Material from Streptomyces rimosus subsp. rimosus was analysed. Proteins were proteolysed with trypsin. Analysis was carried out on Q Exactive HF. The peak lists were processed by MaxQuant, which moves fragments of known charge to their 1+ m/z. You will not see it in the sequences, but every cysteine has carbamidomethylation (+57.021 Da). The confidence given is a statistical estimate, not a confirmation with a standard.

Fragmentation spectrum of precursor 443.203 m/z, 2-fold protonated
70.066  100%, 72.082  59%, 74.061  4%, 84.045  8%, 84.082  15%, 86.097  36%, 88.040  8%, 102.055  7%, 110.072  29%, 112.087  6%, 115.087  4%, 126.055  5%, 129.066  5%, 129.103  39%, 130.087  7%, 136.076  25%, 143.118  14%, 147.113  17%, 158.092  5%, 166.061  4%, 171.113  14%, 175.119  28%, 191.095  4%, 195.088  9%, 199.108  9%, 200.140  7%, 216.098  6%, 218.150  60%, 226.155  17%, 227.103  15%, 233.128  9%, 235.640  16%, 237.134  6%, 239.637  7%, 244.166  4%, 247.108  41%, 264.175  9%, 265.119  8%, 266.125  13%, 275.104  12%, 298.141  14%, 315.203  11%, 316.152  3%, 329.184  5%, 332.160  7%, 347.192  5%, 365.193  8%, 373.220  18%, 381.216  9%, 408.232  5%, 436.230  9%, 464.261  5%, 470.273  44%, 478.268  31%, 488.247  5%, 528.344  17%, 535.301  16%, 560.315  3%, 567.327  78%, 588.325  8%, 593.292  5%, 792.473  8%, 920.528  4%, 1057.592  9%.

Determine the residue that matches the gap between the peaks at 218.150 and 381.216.
Gap 163.066: tyrosine (Y), residue mass 163.063.

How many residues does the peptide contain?
It contains 7 residues.

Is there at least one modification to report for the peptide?
No, nothing to report.

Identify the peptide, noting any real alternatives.
1. EYDPYAK	very strong, 98%

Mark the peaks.
147.113 y1 +K, 218.150 y2 +A, 381.216 y3 +Y, 478.268 y4 +P, 239.637 y4^2+, 593.292 y5 +D, 129.103 y1-18, 130.087 y1-17, 200.140 y2-18, 275.104 b2-18, 102.055 a1, 265.119 a2, 332.160 int(PYA), 70.066 immonium P, 84.045 immonium E-18, 84.082 immonium K-17, 88.040 immonium D, 136.076 immonium Y

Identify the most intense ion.
It is immonium P at m/z 70.066: the immonium ion of proline.

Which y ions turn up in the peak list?
y1, y2, y3, y4 and y5.

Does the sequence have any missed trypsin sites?
None were missed.

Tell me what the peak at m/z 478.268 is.
Assignment for m/z 478.268: y4, i.e. the last 4 residues (PYAK), charge 1+.